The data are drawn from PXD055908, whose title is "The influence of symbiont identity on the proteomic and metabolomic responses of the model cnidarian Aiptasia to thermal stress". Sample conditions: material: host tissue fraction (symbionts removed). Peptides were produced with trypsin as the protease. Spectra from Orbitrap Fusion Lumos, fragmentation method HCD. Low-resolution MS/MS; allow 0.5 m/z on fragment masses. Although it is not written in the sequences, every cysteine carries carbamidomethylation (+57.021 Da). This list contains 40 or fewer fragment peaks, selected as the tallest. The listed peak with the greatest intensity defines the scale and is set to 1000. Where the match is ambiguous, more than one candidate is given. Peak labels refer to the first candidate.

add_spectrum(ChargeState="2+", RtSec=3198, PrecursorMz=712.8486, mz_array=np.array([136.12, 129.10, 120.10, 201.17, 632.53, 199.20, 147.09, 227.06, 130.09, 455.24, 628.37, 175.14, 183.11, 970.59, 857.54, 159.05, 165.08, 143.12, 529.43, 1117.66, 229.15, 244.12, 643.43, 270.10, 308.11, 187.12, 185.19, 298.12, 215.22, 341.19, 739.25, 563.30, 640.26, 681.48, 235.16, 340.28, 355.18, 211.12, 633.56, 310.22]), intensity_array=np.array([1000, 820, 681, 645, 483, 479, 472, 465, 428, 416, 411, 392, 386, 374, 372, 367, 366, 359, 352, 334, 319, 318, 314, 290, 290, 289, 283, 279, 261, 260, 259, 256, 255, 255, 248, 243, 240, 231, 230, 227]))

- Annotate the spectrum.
  y(1) (147.09); y(5) (529.43); y(6) (643.43); y(8) (857.54); y(9) (970.59); y(10) (1117.66); b(2) (308.11); b(3) (455.24); y(1)-H2O (129.10)

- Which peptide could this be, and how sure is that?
  M(+15.99)CFLDVNPTALK 0.99

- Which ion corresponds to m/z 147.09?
  The peak at m/z 147.09 is y(1): the last residue (K), charge 1+.

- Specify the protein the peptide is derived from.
  MAGUK p55 subfamily member 6-like (A0A913YR33), residues 440 to 451; the same sequence is also encoded elsewhere (other genes: 1).

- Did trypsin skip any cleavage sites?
  The peptide contains none.